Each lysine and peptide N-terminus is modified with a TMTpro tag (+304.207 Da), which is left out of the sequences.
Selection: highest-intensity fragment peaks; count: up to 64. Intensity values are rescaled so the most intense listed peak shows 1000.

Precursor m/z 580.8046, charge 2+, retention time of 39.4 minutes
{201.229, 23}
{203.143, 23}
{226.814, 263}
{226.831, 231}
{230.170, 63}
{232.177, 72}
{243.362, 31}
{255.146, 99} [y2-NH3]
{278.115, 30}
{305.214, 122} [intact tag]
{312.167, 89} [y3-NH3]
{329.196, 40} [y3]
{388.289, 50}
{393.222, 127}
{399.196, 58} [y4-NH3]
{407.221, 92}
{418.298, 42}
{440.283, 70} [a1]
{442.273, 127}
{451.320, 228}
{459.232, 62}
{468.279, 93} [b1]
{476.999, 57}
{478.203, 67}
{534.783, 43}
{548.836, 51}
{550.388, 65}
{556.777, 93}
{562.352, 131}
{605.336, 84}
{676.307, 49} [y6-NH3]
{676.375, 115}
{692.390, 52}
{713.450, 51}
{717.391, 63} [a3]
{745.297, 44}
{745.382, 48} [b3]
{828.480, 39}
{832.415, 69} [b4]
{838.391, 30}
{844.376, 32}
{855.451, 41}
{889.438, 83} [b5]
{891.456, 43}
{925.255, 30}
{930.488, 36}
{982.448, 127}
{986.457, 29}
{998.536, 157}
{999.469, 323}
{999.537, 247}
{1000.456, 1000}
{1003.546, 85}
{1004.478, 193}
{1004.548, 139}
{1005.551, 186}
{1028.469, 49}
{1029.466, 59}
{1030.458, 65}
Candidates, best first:
  YNYSGPR, 85%
Modified residues: only the fixed ones; Chemical formula: C46[13C]7H78N12[15N]2O15; Monoisotopic mass: 1159.5947 Da; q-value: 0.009; Neutral mass: 1159.595 Da; Order not shown by the fragments: N2-Y3, P6-R7

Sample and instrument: Proteins were cut into peptides with trypsin. Acquisition instrument: Orbitrap Fusion Lumos.